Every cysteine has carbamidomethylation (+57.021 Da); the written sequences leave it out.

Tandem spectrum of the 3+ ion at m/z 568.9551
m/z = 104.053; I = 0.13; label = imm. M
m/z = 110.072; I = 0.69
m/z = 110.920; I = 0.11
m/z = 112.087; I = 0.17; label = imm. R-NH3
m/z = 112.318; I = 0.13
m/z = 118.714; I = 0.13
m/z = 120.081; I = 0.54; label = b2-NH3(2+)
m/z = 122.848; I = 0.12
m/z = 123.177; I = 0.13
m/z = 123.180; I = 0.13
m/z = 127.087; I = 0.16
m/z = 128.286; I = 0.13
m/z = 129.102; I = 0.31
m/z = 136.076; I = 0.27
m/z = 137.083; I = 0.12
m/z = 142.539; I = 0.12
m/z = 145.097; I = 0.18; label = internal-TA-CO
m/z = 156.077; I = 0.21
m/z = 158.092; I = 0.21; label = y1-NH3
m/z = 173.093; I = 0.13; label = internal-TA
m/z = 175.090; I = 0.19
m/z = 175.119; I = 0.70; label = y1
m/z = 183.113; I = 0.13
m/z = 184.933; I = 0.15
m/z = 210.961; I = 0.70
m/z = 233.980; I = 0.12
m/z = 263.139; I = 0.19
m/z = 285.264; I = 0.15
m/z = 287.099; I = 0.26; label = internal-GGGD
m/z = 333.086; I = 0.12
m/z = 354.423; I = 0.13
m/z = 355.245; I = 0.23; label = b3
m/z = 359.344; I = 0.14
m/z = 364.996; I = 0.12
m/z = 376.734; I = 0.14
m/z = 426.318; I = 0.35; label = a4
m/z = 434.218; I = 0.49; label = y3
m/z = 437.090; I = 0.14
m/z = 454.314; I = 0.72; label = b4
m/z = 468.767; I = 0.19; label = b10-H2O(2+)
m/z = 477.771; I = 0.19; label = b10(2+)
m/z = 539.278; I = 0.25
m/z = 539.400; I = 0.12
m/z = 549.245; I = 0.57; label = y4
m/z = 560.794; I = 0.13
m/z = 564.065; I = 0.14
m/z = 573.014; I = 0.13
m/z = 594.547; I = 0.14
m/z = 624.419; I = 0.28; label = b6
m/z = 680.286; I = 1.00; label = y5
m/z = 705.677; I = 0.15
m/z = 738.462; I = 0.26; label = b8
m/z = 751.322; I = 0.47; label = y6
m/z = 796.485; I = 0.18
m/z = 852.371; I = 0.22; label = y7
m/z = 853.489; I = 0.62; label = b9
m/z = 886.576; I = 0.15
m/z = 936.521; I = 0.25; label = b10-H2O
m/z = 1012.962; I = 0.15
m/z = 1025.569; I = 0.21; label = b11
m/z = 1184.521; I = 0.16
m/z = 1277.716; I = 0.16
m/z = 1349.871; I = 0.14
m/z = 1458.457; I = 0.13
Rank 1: RVVVLGGGDTAMDCVR
Match confidence: almost certain
Modifications: only the fixed ones
Molecular formula: C69H121N23O23S2
Calculated mass: 1703.8447 Da
Matched intensity: 53%
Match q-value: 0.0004
Measured neutral mass: 1703.843 Da
Order taken from the database: R1-V3, L5-G6, C14-V15

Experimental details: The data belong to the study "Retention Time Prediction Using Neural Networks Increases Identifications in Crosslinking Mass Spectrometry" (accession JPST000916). Sample: Escherichia coli. Recorded for this sample: strain: K-12 BW25113; material: cell lysate (soluble high molecular weight proteome); treatment: crosslinked with disuccinimidyl suberate; extract: SEC fractions pooled, SCX and hSAX fractionation; fraction: SCX 18, hSAX 10. The peptides result from digestion with trypsin. Instrument: Q Exactive.